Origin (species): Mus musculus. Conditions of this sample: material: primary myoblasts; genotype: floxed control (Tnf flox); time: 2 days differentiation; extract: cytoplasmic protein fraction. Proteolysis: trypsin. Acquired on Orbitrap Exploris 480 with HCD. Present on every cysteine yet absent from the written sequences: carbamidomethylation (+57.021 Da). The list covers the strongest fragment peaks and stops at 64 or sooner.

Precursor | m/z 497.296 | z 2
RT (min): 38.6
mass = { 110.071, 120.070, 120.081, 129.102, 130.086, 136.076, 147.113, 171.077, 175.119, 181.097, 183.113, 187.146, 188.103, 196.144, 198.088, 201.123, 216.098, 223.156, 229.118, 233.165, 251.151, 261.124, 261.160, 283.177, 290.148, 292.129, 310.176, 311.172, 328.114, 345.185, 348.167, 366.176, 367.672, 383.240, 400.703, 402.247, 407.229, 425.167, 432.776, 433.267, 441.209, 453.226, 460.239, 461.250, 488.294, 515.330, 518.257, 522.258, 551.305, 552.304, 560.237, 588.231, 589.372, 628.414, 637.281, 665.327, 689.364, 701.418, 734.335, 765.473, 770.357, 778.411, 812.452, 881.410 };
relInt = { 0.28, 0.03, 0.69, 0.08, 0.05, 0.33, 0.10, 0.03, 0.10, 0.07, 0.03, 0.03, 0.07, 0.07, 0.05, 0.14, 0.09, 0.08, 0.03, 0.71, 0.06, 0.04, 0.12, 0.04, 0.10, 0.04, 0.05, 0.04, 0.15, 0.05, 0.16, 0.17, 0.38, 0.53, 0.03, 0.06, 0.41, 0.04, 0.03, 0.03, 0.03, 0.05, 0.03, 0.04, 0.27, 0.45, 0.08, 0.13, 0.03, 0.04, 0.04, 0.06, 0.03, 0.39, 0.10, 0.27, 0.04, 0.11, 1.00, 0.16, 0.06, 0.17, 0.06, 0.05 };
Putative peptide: EVHILNLR, probability 99%
Monoisotopic mass: 992.5767 Da | Share of listed intensity explained: 31% | Bonds covered: 6 of 7 | From protein: Transforming growth factor beta receptor type 3 (Tgfbr3, O88393) | Protein positions: 65-72 | Species: Mus musculus | Observed mass: 992.577 Da
Peak identities:
* 110.071 = Imm-H
* 175.119 = y1
* 201.123 = a2
* 229.118 = b2
* 345.185 = b6-NH3++
* 348.167 = b3-H2O
* 366.176 = b3
* 383.240 = y6++
* 402.247 = y3
* 432.776 = y7++
* 461.250 = b4-H2O
* 488.294 = precursor-H2O++
* 515.330 = y4
* 628.414 = y5
* 689.364 = b6-NH3
* 765.473 = y6